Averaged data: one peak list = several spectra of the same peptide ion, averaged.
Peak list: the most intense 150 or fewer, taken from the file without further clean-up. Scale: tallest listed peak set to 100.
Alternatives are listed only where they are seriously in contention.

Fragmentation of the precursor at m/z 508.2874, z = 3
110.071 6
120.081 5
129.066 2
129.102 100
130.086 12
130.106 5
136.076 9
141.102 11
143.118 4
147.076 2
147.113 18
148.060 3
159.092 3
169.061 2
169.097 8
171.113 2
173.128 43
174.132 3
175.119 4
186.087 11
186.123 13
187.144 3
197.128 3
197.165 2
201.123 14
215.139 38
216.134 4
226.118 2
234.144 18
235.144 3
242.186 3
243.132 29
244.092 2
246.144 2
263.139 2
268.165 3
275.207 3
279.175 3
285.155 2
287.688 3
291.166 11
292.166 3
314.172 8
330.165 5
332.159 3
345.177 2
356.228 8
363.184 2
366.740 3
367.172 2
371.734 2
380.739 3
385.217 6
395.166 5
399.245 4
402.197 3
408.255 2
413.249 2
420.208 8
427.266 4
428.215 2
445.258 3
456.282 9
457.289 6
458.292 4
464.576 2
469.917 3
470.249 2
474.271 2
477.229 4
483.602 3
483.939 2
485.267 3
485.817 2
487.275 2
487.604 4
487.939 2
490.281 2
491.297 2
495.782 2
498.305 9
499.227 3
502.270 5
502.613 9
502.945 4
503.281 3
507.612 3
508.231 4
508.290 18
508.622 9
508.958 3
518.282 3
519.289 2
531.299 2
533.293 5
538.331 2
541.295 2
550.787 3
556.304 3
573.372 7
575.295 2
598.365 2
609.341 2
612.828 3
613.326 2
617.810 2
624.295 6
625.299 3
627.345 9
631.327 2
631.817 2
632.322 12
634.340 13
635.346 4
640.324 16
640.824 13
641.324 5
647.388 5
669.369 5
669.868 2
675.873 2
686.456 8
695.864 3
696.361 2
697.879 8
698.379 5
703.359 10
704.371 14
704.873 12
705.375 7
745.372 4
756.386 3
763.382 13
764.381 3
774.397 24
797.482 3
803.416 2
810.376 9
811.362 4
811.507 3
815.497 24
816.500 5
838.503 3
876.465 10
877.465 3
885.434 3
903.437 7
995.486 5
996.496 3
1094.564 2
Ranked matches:
1. KGIYK[Carbamidomethyl]LETIEGSK [0.45]
2. [Carbamidomethyl]-KGIYKLETLEGSK [0.35]
3. KGIYK[Carbamidomethyl]LETLEGSK [0.10]
4. K[Carbamidomethyl]GIYKLETLEGSK [0.10]
Peak identities, taking the likeliest candidate: 129.10 -> y1-H2O, 130.09 -> y1-NH3, 130.11 -> y1-H2O iso1, 136.08 -> immonium Y, 141.10 -> b3-H2O 2+, 147.11 -> y1, 169.10 -> b2-NH3, 186.12 -> b2, 216.13 -> y2-H2O, 234.14 -> y2, 235.14 -> y2 iso1, 291.17 -> y3, 292.17 -> y3 iso1, 371.73 -> b6-H2O 2+, 380.74 -> b6 2+, 402.20 -> y4-H2O, 420.21 -> y4, 445.26 -> b7 2+, 487.28 -> b8-NH3 2+, 495.78 -> b8 2+, 502.61 -> precursor-NH3 3+, 502.95 -> precursor-NH3 3+ iso1, 503.28 -> precursor-NH3 3+ iso2, 508.29 -> precursor 3+, 508.62 -> precursor 3+ iso1, 508.96 -> precursor 3+ iso2, 519.29 -> GIYK[Carbamidomethyl] internal, 531.30 -> y9 2+, 533.29 -> y5, 612.83 -> y10 2+, 613.33 -> y10 2+ iso1, 634.34 -> y6, 635.35 -> y6 iso1, 647.39 -> b5, 669.37 -> y11 2+, 669.87 -> y11 2+ iso1, 697.88 -> y12 2+, 698.38 -> y12 2+ iso1, 745.37 -> y7-H2O, 763.38 -> y7, 764.38 -> y7 iso1, 876.47 -> y8, 877.47 -> y8 iso1

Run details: Organism: Escherichia coli. Peptides were fragmented with HCD.